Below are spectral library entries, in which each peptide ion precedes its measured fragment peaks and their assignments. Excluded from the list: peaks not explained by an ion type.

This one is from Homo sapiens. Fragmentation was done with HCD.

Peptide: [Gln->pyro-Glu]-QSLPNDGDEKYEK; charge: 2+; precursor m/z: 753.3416
129.102 6 y1-H2O
130.086 4 y1-NH3
147.112 8 y1
184.107 3 internal PN-CO
212.103 11 internal PN
258.145 6 y2-H2O
276.155 5 y2
327.130 17 internal PND
439.218 9 y3
440.215 2 internal LPND
499.178 8 internal PNDGD
549.240 3 y9^2
567.314 6 y4
588.762 15 y10-H2O^2
589.254 22 y10-NH3^2
597.766 100 y10^2
628.220 4 internal PNDGDE
638.278 1 b6
654.309 4 y11^2
696.355 11 y5
744.331 1 parent-H2O^2
811.384 1 y6
868.404 24 y7
965.427 3 y8-H2O
983.431 15 y8
1079.465 1 y9-H2O
1080.447 5 y9-NH3
1097.475 17 y9
1177.499 5 y10-NH3
1194.522 21 y10
1230.525 3 b11
1359.565 2 b12
Estimated confidence: confident, 99%

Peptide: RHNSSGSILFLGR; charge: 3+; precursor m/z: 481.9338
110.072 10 immonium H
112.087 5 immonium R-NH3
120.081 28 immonium F
158.093 8 y1-NH3
175.119 22 y1
204.610 6 b3^2
215.114 8 y2-NH3
232.141 14 y2
233.165 17 internal LF-CO
239.120 6 b4-H2O^2
248.126 9 b4^2
261.160 11 internal LF
282.636 7 b5-H2O^2
294.168 7 b2
311.147 11 b6-H2O^2
320.152 11 b6^2
328.198 5 y3-NH3
345.225 35 y3
354.663 32 b7-H2O^2
363.668 21 b7^2
408.211 5 b3
420.210 4 b8^2
475.266 4 y4-NH3
492.293 100 y4
605.377 90 y5
639.297 14 b6
698.334 15 a7
708.318 44 b7-H2O
718.462 12 y6
726.328 51 b7
805.497 5 y7
811.418 36 a8
839.412 29 b8
862.515 10 y8
924.504 5 a9
952.495 5 b9
Estimated confidence: confident, 99%

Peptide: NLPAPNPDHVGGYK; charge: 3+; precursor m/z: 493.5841
110.072 5 immonium H
129.102 8 y1-H2O
130.086 5 y1-NH3
136.075 4 immonium Y
141.102 32 internal PA-CO
147.113 8 y1
169.097 23 internal PA
184.107 9 internal PN-CO
200.139 100 a2
212.103 43 internal PN
228.134 15 b2
283.139 1 internal APN
310.175 1 y2
330.676 1 y6^2
350.144 1 internal PDH
367.199 1 y3
380.196 2 internal PAPN
417.874 4 y12^3
424.223 8 y4
427.710 2 y8-H2O^2
436.717 9 y8^2
449.216 2 internal PDHV
485.221 3 y9-NH3^2
523.286 5 y5
533.257 3 y10-H2O^2
533.754 7 y10-NH3^2
542.264 43 y10^2
561.240 2 internal PNPDH
563.254 2 internal PDHVGG
569.273 1 y11-NH3^2
577.783 10 y11^2
626.307 5 y12^2
660.344 11 y6
775.371 4 y7
854.416 5 y8-H2O
872.425 53 y8
969.447 1 y9-NH3
986.468 9 y9
1083.522 16 y10
1154.557 2 y11
Estimated confidence: confident, 99%